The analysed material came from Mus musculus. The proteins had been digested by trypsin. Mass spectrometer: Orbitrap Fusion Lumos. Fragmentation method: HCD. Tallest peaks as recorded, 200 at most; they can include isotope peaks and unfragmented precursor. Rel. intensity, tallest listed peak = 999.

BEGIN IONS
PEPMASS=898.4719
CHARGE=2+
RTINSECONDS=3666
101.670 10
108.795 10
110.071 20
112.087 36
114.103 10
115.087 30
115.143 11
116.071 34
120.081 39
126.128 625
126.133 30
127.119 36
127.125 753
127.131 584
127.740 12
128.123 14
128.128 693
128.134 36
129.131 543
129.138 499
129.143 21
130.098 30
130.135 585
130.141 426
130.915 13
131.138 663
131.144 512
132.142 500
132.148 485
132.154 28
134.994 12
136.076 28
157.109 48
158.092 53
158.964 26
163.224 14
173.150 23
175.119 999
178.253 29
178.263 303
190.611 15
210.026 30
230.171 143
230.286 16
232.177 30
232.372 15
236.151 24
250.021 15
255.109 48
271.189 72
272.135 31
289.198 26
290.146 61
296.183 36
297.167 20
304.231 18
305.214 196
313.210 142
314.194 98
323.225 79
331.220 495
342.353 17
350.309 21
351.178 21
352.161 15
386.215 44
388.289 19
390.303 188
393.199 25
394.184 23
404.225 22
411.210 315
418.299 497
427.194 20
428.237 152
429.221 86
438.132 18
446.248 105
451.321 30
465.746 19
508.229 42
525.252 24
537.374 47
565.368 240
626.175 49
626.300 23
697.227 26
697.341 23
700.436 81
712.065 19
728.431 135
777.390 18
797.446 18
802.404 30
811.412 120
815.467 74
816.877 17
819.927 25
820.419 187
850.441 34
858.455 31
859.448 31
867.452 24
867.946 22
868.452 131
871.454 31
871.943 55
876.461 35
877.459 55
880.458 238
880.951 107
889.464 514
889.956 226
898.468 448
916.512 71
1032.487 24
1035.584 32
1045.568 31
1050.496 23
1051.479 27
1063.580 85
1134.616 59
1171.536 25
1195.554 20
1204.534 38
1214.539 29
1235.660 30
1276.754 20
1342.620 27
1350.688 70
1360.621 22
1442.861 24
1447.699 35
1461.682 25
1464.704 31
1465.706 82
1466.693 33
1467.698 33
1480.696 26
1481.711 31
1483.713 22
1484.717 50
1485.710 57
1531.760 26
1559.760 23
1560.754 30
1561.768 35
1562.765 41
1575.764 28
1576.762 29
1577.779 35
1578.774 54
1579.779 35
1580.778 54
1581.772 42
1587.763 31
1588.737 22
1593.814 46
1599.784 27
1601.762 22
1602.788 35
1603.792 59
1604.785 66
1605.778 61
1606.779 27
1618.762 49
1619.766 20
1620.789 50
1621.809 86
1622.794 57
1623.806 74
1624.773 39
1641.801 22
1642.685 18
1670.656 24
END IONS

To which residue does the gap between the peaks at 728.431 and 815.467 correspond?
The observed gap, 87.036, agrees with the residue mass of serine (S), 87.032.

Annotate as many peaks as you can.
immonium R-NH3 (112.087); immonium F (120.081); tag reporter (126.128); tag reporter (126.133); tag reporter (127.119); tag reporter (127.125); tag reporter (127.131); tag reporter (128.123); tag reporter (128.128); tag reporter (128.134); tag reporter (129.131); tag reporter (129.138); tag reporter (129.143); tag reporter (130.135); tag reporter (130.141); tag reporter (131.138); tag reporter (131.144); tag reporter (132.142); tag reporter (132.148); tag reporter (132.154); immonium Y (136.076); y1-H2O (157.109); y1-NH3 (158.092); y1 (175.119); internal-DR (272.135); intact tag (305.214); y2-H2O (313.210); y2-NH3 (314.194); y2 (331.220); a1 (390.303); b1 (418.299); y3-H2O (428.237); y3-NH3 (429.221); y3 (446.248); a2 (537.374); b2 (565.368); a3 (700.436); b3 (728.431); b4-H2O (797.446); b11-H2O++ (802.404); b11++ (811.412); b4 (815.467); precursor-H2O++ (889.464); precursor++ (898.468); b5 (916.512); a6 (1035.584); b6-H2O (1045.568); y9-H2O (1050.496); y9-NH3 (1051.479); b6 (1063.580); b7 (1134.616); y10-NH3 (1214.539); b8 (1235.660); b9 (1350.688); y11-H2O (1360.621); b10-H2O (1447.699); b10 (1465.706); a11 (1593.814); b11-NH3 (1604.785); b11-NH3 M+1 (1605.778); b11-NH3 M+2 (1606.779); b11 (1621.809)

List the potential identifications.
[TMTpro]-LFYSTFATDDRR - almost certain

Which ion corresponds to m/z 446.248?
The peak at m/z 446.248 is the ion y3, which here means the last 3 residues (DRR), charge 1+.

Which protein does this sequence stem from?
Enoyl-CoA hydratase, mitochondrial (Echs1, Q8BH95), residues 262 to 273.